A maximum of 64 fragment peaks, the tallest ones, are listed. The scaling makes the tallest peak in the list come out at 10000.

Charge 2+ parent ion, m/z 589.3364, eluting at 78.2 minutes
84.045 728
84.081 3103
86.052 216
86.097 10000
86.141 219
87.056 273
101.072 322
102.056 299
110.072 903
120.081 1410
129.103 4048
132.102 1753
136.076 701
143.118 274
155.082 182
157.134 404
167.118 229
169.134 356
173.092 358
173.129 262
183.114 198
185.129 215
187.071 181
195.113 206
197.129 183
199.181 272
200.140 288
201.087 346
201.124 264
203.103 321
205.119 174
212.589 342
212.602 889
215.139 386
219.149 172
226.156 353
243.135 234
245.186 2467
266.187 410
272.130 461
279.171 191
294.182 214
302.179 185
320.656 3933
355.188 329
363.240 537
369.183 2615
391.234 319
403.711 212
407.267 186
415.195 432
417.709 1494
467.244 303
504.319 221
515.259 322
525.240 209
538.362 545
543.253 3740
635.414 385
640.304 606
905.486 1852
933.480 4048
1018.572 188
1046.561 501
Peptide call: REEQPPPVLL (confidence 0.99)
Bonds covered: 7 of 9 | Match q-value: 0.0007 | From protein: Neuralized-like protein 4 (NEURL4, Q96JN8) | Residues: 1469-1478 | Species: Homo sapiens
Annotation:
| m/z | ion |
|---|---|
| 84.045 | imm E-H2O |
| 86.097 | imm L/I |
| 101.072 | imm Q |
| 102.056 | imm E |
| 132.102 | y1 |
| 167.118 | internal PP-CO |
| 169.134 | internal PV-CO |
| 195.113 | internal PP |
| 197.129 | internal PV |
| 245.186 | y2 |
| 294.182 | internal PPV |
| 320.656 | b5 2+ |
| 369.183 | b6 2+ |
| 391.234 | internal PPPV |
| 407.267 | internal PPVL |
| 415.195 | b3 |
| 417.709 | b7 2+ |
| 467.244 | b8 2+ |
| 504.319 | internal PPPVL |
| 515.259 | a4 |
| 525.240 | b4-H2O |
| 538.362 | y5 |
| 543.253 | b4 |
| 635.414 | y6 |
| 640.304 | b5 |
| 905.486 | a8 |
| 933.480 | b8 |
| 1018.572 | a9 |
| 1046.561 | b9 |

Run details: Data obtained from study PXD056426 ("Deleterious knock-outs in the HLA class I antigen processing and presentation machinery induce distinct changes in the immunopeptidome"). Organism: Homo sapiens. Experimental condition: strain: HAP1; material: cultured cells; extract: HLA class I immunopeptides (W6/32 immunoprecipitation). Was there a digestion step? No, the peptides were measured without protease treatment. Mass spectrometer Q Exactive HF, fragmentation HCD.